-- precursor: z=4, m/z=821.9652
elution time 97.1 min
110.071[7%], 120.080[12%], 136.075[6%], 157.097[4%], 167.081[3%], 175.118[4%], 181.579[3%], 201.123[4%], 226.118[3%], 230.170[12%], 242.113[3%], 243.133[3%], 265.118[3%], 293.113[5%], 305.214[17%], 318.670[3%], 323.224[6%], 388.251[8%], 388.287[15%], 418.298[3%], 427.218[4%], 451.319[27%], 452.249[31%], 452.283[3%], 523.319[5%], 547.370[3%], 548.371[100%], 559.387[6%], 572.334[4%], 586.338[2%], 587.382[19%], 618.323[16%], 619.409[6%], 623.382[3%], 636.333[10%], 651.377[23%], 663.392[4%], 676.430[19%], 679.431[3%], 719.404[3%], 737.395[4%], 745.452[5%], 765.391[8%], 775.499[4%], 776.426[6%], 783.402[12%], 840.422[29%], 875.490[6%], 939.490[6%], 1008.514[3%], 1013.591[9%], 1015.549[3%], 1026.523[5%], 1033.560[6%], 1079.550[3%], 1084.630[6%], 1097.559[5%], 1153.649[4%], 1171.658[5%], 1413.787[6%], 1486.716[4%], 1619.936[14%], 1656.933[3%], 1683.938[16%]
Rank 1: (+304.21)-M(+15.99)PSFGVSAPGK(+304.21)PSLEASLEVGAPK(+304.21), probability 99%
Mods: a TMTpro tag on the N-terminus, oxidation on M1, a TMTpro tag on K11 and a TMTpro tag on K24
Elemental formula: C129[13C]21H245N29[15N]6O43S
From protein: AHNAK nucleoprotein 2 (Ahnak2, A0A7N9VR94)
Protein's organism: Mus musculus
Observed mass: 3283.832 Da
Fragment ions: 451.319 -> y1 | 548.371 -> y2 | 619.409 -> y3 | 676.430 -> y4 | 775.499 -> y5 | 388.251 -> y5++ | 452.249 -> b1 | 636.333 -> b3 | 783.402 -> b4 | 840.422 -> b5 | 939.490 -> b6 | 1026.523 -> b7 | 1097.559 -> b8 | 1683.938 -> b11 | 572.334 -> b3-CH4SO | 618.323 -> b3-H2O | 719.404 -> b4-CH4SO | 765.391 -> b4-H2O | 776.426 -> b5-CH4SO | 875.490 -> b6-CH4SO | 1008.514 -> b7-H2O | 1033.560 -> b8-CH4SO | 1079.550 -> b8-H2O | 1619.936 -> b11-CH4SO | 157.097 -> int(GV) | 201.123 -> int(SL) | 226.118 -> int(APG) | 243.133 -> int(LE) | 427.218 -> int(PSLE) | 587.382 -> int(PGK(+304.21)) | 120.080 -> F immonium | 305.214 -> tag ion

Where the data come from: Species sampled: Mus musculus. Sample conditions: material: chondrocytes; extract: total protein (unenriched); fraction: 12. Proteolysis: trypsin. The mass spectrometer used for acquisition was Orbitrap Fusion Lumos.